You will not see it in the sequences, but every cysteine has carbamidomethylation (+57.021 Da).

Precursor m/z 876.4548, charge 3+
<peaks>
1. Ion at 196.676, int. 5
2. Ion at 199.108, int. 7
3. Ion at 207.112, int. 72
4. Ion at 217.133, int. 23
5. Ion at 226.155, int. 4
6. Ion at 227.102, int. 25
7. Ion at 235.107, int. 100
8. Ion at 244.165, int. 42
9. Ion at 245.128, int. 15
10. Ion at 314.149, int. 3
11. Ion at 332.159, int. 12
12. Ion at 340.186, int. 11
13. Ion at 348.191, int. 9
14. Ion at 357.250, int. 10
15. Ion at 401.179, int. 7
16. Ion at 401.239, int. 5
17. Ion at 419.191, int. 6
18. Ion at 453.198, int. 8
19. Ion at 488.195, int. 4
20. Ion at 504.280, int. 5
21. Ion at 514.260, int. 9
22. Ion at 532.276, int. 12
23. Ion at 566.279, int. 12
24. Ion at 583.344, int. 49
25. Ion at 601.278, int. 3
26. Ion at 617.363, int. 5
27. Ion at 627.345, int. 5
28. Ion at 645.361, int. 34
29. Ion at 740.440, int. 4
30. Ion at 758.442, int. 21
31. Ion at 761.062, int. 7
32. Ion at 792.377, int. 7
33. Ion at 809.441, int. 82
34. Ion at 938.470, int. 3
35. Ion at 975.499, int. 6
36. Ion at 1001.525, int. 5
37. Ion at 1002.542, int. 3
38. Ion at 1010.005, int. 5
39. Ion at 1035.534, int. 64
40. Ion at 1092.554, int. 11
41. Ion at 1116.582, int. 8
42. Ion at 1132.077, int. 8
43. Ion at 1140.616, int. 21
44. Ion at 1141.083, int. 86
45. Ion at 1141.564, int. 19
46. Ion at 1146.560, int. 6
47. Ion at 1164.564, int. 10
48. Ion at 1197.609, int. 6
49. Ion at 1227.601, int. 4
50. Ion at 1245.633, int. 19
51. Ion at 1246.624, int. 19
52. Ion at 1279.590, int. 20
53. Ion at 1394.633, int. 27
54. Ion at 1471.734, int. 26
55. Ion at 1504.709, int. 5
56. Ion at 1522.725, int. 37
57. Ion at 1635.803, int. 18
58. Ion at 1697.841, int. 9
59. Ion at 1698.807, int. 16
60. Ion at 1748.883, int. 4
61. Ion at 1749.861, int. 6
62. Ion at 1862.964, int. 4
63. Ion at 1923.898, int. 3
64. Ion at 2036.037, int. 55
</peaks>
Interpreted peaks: 244.165 [y2 +PK], 357.250 [y3 +L], 583.344 [y5 +PE], 809.441 [y7 +PE], 938.470 [y8 +E], 1035.534 [y9 +P], 1164.564 [y10 +E], 1279.590 [y11 +D], 1394.633 [y12 +D], 1522.725 [y13 +K], 1635.803 [y14 +I], 1748.883 [y15 +L], 2036.037 [y18 +SSL], 235.107 [b2 +AY], 348.191 [b3 +I], 617.363 [b11^2+], 226.155 [y2-18], 1146.560 [y10-18], 1504.709 [y13-18], 1010.005 [y18-17^2+], 1132.077 [y20-17^2+], 207.112 [a2], 199.108 [internal EP-28], 217.133 [internal PF-28], 227.102 [internal EP], 245.128 [internal PF], 314.149 [internal PFS-18], 332.159 [internal PFS], 340.186 [internal PEL], 401.239 [internal SSLL], 419.191 [internal PFSS], 453.198 [internal EPEP], 488.195 [internal KDDE], 532.276 [internal PFSSL], 566.279 [internal PEPEL], 645.361 [internal PFSSLL]
Peptide matches:
1. AYIPFSSLLIKDDEPEPEPELPK (prob. 0.99)
Modifications: none
Intensity explained: 70%
Bonds covered: 15 of 22
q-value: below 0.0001
Protein: Early meiotic induction protein 1 (SMACR_09366, A0A8S8ZMT0)
Position in protein: 103-125
Species: Sordaria macrospora
Measured neutral mass: 2626.343 Da

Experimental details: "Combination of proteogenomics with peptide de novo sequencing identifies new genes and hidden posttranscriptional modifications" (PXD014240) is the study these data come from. In terms of species, the sample is from Sordaria macrospora. Sample details: strain: R19027 (wild type); genotype: wild type; genome: PRJNA391581; material: mycelium; time: 7 days; medium: BMM liquid medium; method: trypsin digestion, pH 8. Peptides were produced with trypsin as the protease.